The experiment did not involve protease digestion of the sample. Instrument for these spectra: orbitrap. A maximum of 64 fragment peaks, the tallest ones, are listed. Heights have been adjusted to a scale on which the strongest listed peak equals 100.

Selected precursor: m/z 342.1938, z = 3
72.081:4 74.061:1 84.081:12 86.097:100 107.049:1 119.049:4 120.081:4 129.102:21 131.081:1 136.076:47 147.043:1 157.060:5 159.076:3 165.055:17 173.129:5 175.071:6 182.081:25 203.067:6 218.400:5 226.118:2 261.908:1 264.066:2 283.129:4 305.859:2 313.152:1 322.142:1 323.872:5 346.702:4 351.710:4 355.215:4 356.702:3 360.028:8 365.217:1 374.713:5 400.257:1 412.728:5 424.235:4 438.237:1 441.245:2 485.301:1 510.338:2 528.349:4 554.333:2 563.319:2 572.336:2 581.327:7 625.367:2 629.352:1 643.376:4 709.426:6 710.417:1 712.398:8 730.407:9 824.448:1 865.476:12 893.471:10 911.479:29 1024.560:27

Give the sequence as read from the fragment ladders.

The uncharged mass of the precursor at m/z 342.1938 (3+) is 1023.560 Da.

y series, C-terminal residue first, counted from water plus a proton (19.018):
y1 182.081: +163.063 = Y
y2 283.129: +101.048 = T
y? 581.327: +298.198 = unidentified residues
y? 709.426: +128.099 = K
y? 824.448: +115.022 = D
y? 911.479: +87.031 = S
MH+ - last y ion: 113.09 = L/I

These steps get as far as LSDK[gap 298.198]TY, leaving the gaps open. Any L could be I.

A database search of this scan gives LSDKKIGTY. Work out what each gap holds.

KIG weighs 298.200, for the gap of 298.198.
Peptide mass: 1023.560 Da (calculated).

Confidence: confident, 99%
Assigned peaks: immonium T 74.06, immonium K-NH3 84.08, immonium L/I 86.10, internal GT-CO 131.08, immonium Y 136.08, internal GT 159.08, a2 173.13, internal SD-CO 175.07, y1 182.08, internal SD 203.07, y2 283.13, y3-H2O 322.14, y6-NH3^2 346.70, y6^2 355.22, internal KIGT 400.26, y7^2 412.73, b5-H2O 554.33, y5-H2O 563.32, b5 572.34, y5 581.33, y6 709.43, y7 824.45, y8-H2O 893.47, y8 911.48, prec 1024.56